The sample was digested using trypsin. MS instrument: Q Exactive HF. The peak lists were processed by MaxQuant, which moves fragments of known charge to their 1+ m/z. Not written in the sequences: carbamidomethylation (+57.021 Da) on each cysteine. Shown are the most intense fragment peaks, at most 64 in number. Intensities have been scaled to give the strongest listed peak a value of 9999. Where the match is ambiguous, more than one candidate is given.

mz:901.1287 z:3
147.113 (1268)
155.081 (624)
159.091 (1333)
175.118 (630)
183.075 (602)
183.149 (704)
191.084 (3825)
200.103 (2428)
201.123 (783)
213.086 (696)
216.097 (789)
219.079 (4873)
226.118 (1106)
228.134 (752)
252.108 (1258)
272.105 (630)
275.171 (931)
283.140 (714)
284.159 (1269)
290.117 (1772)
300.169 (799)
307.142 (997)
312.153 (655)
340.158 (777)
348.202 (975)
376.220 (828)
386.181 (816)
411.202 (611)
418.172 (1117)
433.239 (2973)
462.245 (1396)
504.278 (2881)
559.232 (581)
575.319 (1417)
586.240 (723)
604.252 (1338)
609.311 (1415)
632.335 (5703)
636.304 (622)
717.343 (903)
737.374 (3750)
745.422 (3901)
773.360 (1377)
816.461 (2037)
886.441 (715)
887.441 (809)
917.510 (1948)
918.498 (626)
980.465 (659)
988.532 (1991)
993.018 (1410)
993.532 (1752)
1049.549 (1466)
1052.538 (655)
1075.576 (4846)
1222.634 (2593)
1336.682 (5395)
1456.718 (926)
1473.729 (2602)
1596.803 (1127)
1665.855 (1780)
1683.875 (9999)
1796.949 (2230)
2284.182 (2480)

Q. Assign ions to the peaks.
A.
147.113: y1
159.091: imm W
191.084: a2
200.103: AQ internal
201.123: y2-NH3
216.097: GTG internal
219.079: b2
252.108: HN internal
272.105: b3-H2O
275.171: y3
290.117: b3
300.169: WL internal
348.202: PIH internal
376.220: y4
386.181: AQW internal
418.172: b4
433.239: y5
462.245: PIHN internal
504.278: y6
575.319: y7
586.240: b5-H2O
604.252: b5
609.311: PIHNF internal
632.335: y8
717.343: b6
737.374: y16++
745.422: y9
816.461: y10
917.510: y11
988.532: y12
993.018: y21++
1049.549: y22++
1075.576: y13
1222.634: y14
1336.682: y15
1456.718: y16-NH3
1473.729: y16
1665.855: y18-H2O
1683.875: y18
1796.949: y19
2284.182: y23

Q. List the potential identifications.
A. SMAQWLSTLPIHNFSATALGAAGTGAK
Conf.: firm

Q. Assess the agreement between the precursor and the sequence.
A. m/z (calc) = 901.1304; error = -1.9 ppm.

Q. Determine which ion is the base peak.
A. m/z 1683.875: y18, the last 18 residues (PIHNFSATALGAAGTGAK), charge 1+.

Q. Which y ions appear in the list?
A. y1, y3, y4, y5, y6, y7, y8, y9, y10, y11, y12, y13, y14, y15, y16, y18, y19, y21, y22 and y23.